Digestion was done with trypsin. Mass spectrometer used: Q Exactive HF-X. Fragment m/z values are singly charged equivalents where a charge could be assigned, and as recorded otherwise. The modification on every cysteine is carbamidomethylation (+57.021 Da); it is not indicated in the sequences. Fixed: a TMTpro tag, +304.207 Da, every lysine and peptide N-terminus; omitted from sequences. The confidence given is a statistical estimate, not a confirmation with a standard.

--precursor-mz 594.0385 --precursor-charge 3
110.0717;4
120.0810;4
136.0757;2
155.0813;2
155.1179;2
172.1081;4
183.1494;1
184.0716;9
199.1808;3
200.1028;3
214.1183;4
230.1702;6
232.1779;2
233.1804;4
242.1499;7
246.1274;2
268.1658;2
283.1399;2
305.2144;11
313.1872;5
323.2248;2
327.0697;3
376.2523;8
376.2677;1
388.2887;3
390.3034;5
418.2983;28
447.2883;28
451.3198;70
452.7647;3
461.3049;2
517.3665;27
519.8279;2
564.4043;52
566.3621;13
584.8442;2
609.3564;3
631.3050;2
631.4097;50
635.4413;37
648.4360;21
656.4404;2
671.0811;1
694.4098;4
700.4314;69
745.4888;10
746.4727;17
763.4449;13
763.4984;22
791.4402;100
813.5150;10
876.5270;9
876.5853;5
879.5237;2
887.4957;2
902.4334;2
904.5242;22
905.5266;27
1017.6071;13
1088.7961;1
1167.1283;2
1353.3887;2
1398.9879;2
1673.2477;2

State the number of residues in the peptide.
Length: 10 residues.

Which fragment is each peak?
451.3198: y1 +K, 564.4043: y2 +L, 635.4413: y3 +A, 763.4984: y4 +Q, 876.5853: y5 +I, 418.2983: b1 +I, 517.3665: b2 +V, 631.4097: b3 +N, 791.4402: b4 +C, 904.5242: b5 +L, 1017.6071: b6 +I, 745.4888: y4-H2O, 746.4727: y4-NH3, 887.4957: b5-NH3, 390.3034: a1, 763.4449: a4, 876.5270: a5, 172.1081: int(QA-CO), 200.1028: int(QA), 214.1183: int(VN), 242.1499: int(IQ), 313.1872: int(IQA), 305.2144: cleaved tag

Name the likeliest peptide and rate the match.
IVNCLIQALK
Conf.: high, 99%
Competing matches: nothing close

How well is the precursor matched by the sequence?
Theory gives m/z 594.0385; the error is then 0.0 ppm.

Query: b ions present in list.
b1, b2, b3, b4, b5 and b6.